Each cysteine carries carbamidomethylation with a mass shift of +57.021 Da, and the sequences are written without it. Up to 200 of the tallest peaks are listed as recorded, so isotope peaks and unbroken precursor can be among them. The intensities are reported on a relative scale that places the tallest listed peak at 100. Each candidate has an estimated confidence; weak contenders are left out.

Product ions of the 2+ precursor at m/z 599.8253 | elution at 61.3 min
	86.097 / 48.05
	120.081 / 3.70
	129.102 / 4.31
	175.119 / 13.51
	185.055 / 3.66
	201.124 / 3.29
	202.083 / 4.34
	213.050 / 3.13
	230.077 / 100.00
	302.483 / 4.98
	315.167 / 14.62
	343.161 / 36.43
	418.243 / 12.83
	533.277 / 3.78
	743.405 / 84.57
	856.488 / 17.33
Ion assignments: [(175.119, "y1"), (418.243, "y4"), (743.405, "y7"), (856.488, "y8"), (230.077, "b2"), (343.161, "b3"), (213.050, "b2-NH3"), (202.083, "a2"), (315.167, "a3"), (86.097, "imm(L/I)")]
Top candidate: DNILPIDATAR (confident, 99%)
PTMs: none; Theoretical neutral mass: 1197.6354 Da; Mass error: +0.6 ppm; Bond coverage: 5 of 10; Measured neutral mass: 1197.636 Da; Stretches of unproven order: D1-N2, P5-D7, A8-A10

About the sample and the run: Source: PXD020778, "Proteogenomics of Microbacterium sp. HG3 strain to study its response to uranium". The origin of the sample is Microbacterium sp. The study examines the proteome of Microbacterium sp. HG3 exposed to 10 µM uranyl nitrate compared with unexposed control cultures. Samples were taken 30 min, 4 h and 24 h after exposure, and spectra were searched against a protein database derived from the strain's complete genome. Experimental condition: strain: HG3. Enzyme: trypsin. Data acquired on Q Exactive HF.